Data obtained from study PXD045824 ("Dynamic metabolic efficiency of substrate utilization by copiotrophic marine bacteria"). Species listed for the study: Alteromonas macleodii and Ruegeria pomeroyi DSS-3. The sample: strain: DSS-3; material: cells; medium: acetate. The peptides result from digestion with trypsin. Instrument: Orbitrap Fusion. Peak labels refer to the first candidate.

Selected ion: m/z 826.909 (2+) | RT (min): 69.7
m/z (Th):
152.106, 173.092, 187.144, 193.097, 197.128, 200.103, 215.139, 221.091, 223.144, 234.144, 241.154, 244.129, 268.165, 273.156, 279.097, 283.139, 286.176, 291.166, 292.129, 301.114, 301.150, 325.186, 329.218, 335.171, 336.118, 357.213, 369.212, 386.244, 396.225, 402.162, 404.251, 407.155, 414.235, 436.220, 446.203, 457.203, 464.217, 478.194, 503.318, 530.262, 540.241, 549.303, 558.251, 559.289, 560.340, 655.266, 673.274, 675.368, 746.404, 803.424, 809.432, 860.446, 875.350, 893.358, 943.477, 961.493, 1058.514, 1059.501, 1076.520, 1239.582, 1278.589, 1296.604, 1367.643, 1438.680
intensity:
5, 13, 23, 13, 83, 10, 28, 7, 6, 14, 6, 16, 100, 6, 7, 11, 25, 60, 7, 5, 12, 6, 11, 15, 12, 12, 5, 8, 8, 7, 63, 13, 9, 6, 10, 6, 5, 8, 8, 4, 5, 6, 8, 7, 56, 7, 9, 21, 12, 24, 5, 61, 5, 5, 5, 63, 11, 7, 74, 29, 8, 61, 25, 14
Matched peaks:
173.092: internal-TA
187.144: a2
193.097: internal-GY-CO
197.128: b2-H2O
200.103: internal-AAG
215.139: b2
221.091: internal-GY
234.144: y2
244.129: internal-TAA
268.165: b3-H2O
273.156: y3-H2O
279.097: internal-YD
286.176: b3
291.166: y3
292.129: internal-AGY
301.114: internal-GGAD
301.150: internal-TAAG
329.218: a4
336.118: internal-GYD
357.213: b4
386.244: y4-H2O
396.225: b5-H2O
404.251: y4
407.155: internal-AGYD
414.235: b5
503.318: y5
559.289: b6-H2O
560.340: y6
675.368: y7
746.404: y8
803.424: y9
860.446: y10
943.477: y11-H2O
961.493: y11
1058.514: y12-H2O
1059.501: y12-NH3
1076.520: y12
1239.582: y13
1278.589: y14-H2O
1296.604: y14
1367.643: y15
1438.680: y16
Hits:
1) LTAAGYDTGGADGVIGSK - very strong, 99%
Bond coverage: 15 of 17
From protein: Peptidoglycan-binding protein, putative (SPO3617, Q5LME6)
Protein positions: 337-354
Species: Ruegeria pomeroyi
Precursor neutral mass: 1651.803 Da